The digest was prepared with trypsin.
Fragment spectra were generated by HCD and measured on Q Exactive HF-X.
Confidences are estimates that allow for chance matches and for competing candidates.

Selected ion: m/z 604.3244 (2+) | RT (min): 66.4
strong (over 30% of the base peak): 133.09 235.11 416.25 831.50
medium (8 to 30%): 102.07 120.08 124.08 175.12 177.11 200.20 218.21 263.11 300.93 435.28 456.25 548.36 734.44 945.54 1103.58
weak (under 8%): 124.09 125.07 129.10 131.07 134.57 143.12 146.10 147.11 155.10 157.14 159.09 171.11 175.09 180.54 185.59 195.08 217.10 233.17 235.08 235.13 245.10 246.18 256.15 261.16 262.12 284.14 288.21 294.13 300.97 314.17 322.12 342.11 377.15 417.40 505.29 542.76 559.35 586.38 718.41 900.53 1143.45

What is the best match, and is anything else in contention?
DFNPWLFLR [near certain, 99%]

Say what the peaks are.
y6+ 831.50, a2+ 235.11, y6++ 416.25, b2+ 263.11, y4+ 548.36, y7+ 945.54, y3+ 435.28, y5+ 734.44, imm F 120.08, y1+ 175.12, b3+ 377.15, y2+ 288.21, int. PW 284.14, int. PW-CO 256.15, b2-H2O+ 245.10, int. FN 262.12, int. LF-CO 233.17, int. LF 261.16, imm W 159.09